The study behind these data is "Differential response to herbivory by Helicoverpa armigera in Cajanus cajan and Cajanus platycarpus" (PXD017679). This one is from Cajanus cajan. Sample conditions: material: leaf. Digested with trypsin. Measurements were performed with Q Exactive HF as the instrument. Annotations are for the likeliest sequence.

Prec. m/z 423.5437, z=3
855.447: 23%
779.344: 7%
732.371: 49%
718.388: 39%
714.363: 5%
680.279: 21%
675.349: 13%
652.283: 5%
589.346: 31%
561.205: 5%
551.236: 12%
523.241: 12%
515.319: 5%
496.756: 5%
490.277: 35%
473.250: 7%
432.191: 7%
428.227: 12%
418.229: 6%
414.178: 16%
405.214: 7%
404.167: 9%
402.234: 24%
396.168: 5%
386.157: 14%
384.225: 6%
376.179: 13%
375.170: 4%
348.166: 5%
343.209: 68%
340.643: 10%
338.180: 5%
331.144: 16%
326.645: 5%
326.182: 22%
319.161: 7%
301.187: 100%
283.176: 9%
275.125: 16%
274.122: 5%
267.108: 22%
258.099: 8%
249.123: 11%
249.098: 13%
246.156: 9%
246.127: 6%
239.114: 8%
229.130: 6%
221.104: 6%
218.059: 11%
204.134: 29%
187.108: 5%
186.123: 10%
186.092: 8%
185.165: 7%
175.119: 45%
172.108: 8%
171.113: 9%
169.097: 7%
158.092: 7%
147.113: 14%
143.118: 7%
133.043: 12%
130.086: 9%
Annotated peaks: {"y_1": 175.12, "y_2": 246.16, "y_3": 343.21, "y_3^2": 172.11, "y_4": 490.28, "y_5": 589.35, "y_6": 718.39, "y_7": 855.45, "y_7^2": 428.23, "y_8^2": 496.76, "b_3": 414.18, "b_4": 551.24, "b_5": 680.28, "b_5^2": 340.64, "b_6": 779.34, "y_1-17": 158.09, "y_2-17": 229.13, "y_3-17": 326.18, "y_4-17": 473.25, "b_3-18": 396.17, "a_2": 249.12, "a_4": 523.24, "a_5": 652.28, "int PA": 169.10, "int EH-28": 239.11, "int EH-18": 249.10, "int EH": 267.11, "int HH": 275.13, "int EHH-18": 386.16, "int EHH": 404.17}
Proposed peptide: FEHHEVFPAR, 99%
PTMs: none
Error: -0.4 ppm
Bonds covered: 8 of 9
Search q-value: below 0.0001
Protein match: diaminopimelate epimerase (KK1_010037, A0A151TUP8)
Location: 265-274